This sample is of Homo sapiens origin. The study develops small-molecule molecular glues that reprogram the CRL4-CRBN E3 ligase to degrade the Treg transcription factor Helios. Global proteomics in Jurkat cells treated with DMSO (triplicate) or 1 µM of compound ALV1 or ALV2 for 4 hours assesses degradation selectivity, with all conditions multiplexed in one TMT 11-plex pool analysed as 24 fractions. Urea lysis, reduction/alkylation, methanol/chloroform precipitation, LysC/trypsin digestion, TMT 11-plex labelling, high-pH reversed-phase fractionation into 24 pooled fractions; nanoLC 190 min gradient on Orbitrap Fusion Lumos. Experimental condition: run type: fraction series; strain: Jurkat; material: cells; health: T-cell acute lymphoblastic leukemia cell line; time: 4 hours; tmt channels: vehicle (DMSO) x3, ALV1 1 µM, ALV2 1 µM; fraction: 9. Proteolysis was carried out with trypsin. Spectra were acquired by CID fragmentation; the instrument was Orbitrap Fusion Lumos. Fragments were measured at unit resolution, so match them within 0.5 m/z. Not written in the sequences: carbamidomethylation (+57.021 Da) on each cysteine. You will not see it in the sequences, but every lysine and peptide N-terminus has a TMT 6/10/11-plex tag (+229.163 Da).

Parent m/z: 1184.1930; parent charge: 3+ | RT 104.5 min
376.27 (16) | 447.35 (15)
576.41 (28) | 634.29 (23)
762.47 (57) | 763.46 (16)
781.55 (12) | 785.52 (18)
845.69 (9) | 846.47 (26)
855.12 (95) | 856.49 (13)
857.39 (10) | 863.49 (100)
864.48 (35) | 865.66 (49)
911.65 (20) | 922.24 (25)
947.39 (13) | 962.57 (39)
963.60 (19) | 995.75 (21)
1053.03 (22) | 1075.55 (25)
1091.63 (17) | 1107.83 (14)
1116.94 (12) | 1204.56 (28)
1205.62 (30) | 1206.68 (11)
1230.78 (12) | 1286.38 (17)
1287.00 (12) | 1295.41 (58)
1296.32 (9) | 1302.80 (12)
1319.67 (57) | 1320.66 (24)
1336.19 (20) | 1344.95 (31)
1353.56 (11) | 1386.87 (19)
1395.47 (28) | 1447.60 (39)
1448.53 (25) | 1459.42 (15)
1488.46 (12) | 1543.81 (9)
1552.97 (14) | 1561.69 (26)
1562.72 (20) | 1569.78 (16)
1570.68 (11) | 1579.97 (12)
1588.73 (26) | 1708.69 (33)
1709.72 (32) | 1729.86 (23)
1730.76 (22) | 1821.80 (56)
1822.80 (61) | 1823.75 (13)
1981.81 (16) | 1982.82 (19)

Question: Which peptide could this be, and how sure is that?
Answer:
1. ECDPDTQEDQNFICSYNNEVTGEEAK	99%

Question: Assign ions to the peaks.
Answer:
- y1, 376.27
- y2, 447.35
- y3, 576.41
- b3, 634.29
- y5, 762.47
- y5+i, 763.46
- b11^2, 781.55
- y12^2, 785.52
- b5 or y6-NH3, 846.47
- b12^2, 855.12
- y13-H2O^2, 856.49
- y6, 863.49
- y6+i, 864.48
- y13^2, 865.66
- b13^2, 911.65
- y14^2, 922.24
- b6, 947.39
- y7, 962.57
- y7+i, 963.60
- y15^2, 995.75
- b7, 1075.55
- y8, 1091.63
- y17^2 or b16^2, 1116.94
- b8, 1204.56
- y9, 1205.62
- y9+i, 1206.68
- b18^2, 1230.78
- b19^2, 1295.41
- y20^2, 1302.80
- y10, 1319.67
- y10+i, 1320.66
- b20^2, 1344.95
- y21^2, 1353.56
- b21^2, 1395.47
- b10, 1447.60
- b10+i, 1448.53
- y23^2, 1459.42
- b23^2, 1488.46
- b24-H2O^2 or b11-H2O, 1543.81
- b24^2, 1552.97
- b11, 1561.69
- b11+i, 1562.72
- y12, 1569.78
- y12+i, 1570.68
- b12, 1708.69
- b12+i, 1709.72
- y13, 1729.86
- y13+i, 1730.76
- b13, 1821.80
- b13+i, 1822.80
- b14, 1981.81
- b14+i, 1982.82

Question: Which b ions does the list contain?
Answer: b3, b6, b7, b8, b10, b11, b12, b13, b14, b18, b19, b20, b21, b23 and b24.

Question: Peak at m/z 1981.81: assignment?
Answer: The signal at m/z 1981.81 corresponds to b14, namely the first 14 residues (ECDPDTQEDQNFIC), charge 1+.

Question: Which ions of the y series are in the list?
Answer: y1, y2, y3, y5, y6, y7, y8, y9, y10, y12, y13, y14, y15, y20, y21 and y23.